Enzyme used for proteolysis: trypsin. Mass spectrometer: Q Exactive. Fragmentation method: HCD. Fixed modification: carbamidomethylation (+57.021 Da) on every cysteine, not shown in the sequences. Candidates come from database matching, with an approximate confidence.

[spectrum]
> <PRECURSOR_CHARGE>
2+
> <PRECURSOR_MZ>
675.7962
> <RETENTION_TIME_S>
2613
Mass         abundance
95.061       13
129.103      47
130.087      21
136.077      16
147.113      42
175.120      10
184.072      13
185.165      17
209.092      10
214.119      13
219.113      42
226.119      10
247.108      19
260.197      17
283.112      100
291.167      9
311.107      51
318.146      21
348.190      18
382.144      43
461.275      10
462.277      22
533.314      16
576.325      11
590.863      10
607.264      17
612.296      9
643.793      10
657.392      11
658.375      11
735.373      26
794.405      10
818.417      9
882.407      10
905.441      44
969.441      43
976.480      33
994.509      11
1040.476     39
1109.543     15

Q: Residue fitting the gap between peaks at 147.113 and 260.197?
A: Gap 113.084: leucine or isoleucine (L/I), residue mass 113.084.

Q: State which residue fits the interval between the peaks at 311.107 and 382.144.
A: The spacing comes out at 71.037. That corresponds to alanine (A), residue mass 71.037.

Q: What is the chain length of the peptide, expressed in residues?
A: 11 residues in total.

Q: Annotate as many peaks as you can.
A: 129.103: y1-H2O, 130.087: y1-NH3, 136.077: imm. Y, 147.113: y1, 247.108: b2-CH4SO, 260.197: y2, 283.112: a2, 311.107: b2, 318.146: b3-CH4SO, 382.144: b3, 533.314: y4, 643.793: precursor-CH4SO²⁺, 735.373: y6, 882.407: y7, 905.441: y8-CH4SO, 969.441: y8, 976.480: y9-CH4SO, 1040.476: y9

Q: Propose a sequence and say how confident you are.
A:
* M[Oxidation]YASM[Oxidation]SDCLIK (prob. 0.99)